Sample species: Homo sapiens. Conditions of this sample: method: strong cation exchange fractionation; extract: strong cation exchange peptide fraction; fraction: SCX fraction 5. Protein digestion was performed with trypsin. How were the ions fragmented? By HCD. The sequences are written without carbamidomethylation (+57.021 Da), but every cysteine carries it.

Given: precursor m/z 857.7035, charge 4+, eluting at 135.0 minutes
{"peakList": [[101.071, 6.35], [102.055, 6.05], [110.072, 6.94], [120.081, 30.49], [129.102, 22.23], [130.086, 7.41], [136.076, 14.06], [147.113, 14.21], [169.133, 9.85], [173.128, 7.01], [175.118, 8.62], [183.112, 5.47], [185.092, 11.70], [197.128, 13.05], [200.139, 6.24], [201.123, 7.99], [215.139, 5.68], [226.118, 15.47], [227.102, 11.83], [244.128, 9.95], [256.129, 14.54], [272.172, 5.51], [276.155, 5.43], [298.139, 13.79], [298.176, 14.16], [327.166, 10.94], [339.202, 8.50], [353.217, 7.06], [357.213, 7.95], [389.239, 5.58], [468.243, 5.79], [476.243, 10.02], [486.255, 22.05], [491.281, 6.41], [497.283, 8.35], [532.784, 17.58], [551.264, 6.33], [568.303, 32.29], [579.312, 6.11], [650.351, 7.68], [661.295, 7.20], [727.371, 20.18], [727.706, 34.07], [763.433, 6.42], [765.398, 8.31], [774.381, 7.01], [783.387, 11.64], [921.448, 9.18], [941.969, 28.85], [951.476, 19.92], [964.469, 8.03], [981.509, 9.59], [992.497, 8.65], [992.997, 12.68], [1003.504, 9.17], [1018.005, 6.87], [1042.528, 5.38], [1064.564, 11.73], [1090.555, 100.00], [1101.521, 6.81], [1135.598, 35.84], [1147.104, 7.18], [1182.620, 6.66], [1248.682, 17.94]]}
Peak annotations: y1 +K = 147.11, y2 +E = 276.16, y3 +L = 389.24, y8 = 964.47, y9 +H = 1101.52, y9++ = 551.26, y15++ = 941.97, y16++ +T = 992.50, y18++ +PV = 1090.56, y18+++ = 727.37, y19++ +L = 1147.10, y20++ +A = 1182.62, y26+++ = 981.51, b2 +DK = 244.13, b3 +L = 357.21, b4 +E = 486.26, b7 +PEA = 783.39, b9 +PA = 951.48, b9++ = 476.24, b10 +L = 1064.56, b10++ = 532.78, b11 +A = 1135.60, b11++ = 568.30, b12 +L = 1248.68, y1-H2O = 129.10, y1-NH3 = 130.09, b2-H2O = 226.12, b2-NH3 = 227.10, b3-H2O = 339.20, b4-H2O = 468.24, internal PV-CO = 169.13, internal VT-CO = 173.13, internal VT-H2O = 183.11, internal PV = 197.13, internal VT = 201.12, internal PEA = 298.14, internal PVT = 298.18, internal TPQ = 327.17, internal APAL = 353.22, internal PEAPAL = 579.31, Q immonium = 101.07, E immonium = 102.06, H immonium = 110.07, y18+++ isotope = 727.71, y16++ isotope = 993.00
Ranked matches:
* DKLEPEAPALALPVTPQKEWLHMDTVELEK [0.99]
Modified residues: none
Elemental formula: C155H247N37O48S
Precursor mass error: +3.0 ppm
Explained intensity: 79%
Backbone bonds with an ion: 15 of 29
Protein: RNA polymerase II-associated protein 1 (RPAP1, Q9BWH6)
Location: 307-336
Precursor neutral mass: 3426.785 Da